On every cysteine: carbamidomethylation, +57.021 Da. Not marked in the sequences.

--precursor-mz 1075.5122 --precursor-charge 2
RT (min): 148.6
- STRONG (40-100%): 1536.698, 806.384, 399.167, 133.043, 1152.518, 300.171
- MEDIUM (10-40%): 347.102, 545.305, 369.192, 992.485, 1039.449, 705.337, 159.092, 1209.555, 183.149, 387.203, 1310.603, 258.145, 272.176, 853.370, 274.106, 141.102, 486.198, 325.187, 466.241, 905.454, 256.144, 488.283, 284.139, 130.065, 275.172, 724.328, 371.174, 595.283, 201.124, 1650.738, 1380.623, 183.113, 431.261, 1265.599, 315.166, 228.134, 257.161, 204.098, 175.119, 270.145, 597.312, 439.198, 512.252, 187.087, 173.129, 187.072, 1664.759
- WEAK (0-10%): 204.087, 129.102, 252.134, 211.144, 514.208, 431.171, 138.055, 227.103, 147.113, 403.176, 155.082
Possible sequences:
1. LWSLNPETGLWEEESGFR (0.99)
Precursor error: -0.8 ppm | Intensity explained: 36% | Cleavages seen: 12 of 17 | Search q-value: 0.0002 | Organism: Homo sapiens | Precursor neutral mass: 2149.010 Da | Order not fixed by the main ion series: L1-W2, P6-E7, G9-L10, S15-F17
Peaks accounted for:
159.092	W immonium
175.119	y1
272.176	a2
274.106	internal ESG
300.171	b2
315.166	internal SLN
325.187	internal LNP
369.192	b3-H2O
387.203	b3
466.241	y4
595.283	y5
724.328	y6
853.370	y7
1039.449	y8
1209.555	y10
1310.603	y11
1536.698	y13
1650.738	y14

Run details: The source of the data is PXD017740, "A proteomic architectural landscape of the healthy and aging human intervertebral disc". The sample was obtained from Homo sapiens. Sample details: material: intervertebral disc; extract: 4M guanidine hydrochloride extract, tryptic peptides; fraction: high pH reversed-phase fraction 2. Protein cleavage by trypsin. The mass spectrometer used was Orbitrap Fusion Lumos, with HCD as the fragmentation method.